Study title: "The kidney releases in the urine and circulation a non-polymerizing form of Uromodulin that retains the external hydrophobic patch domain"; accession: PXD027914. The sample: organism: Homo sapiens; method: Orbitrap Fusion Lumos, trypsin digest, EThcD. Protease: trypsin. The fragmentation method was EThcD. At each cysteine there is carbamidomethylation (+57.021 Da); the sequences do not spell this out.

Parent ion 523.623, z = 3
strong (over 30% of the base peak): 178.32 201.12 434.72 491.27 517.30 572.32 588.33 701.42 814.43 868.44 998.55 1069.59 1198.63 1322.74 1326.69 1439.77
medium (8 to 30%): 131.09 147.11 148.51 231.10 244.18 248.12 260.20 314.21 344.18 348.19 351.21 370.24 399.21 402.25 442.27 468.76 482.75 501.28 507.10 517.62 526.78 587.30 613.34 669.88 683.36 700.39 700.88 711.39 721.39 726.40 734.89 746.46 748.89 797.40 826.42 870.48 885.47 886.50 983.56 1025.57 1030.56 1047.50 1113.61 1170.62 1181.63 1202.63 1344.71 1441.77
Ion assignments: y1 +K at 147.11; y2 +L at 260.20; y4 +EQ at 517.30; y5 +A at 588.33; y6 +L at 701.42; y6^2+ at 351.21; y8 +NA at 886.50; y11^2+ +PEL at 613.34; y12^2+ +I at 669.88; z1 +K at 131.09; z2 +L at 244.18; z4 +EQ at 501.28; z5 +A at 572.32; z8 +NAL at 870.48; z9 +L at 983.56; z12 +IPE at 1322.74; z13^2+ +E at 726.40; b2 +TE at 231.10; b3 +I at 344.18; b6 +PEL at 683.36; b7 +N at 797.40; b8 +A at 868.44; c2 +TE at 248.12; c5 +IPE at 587.30; c6 +L at 700.39; c7 +N at 814.43; c8 +A at 885.47; c9 +L at 998.55; c10 +A at 1069.59; c11 +E at 1198.63; c12 +Q at 1326.69; c13 +L at 1439.77; y3-H2O at 370.24; z10+H at 1113.61; precursor-H2O^3+ at 517.62
Interpretation: TEIPELNALAEQLK 99%
Modified residues: none | Chemical formula: C69H117N17O24 | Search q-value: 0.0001 | Observed mass: 1567.847 Da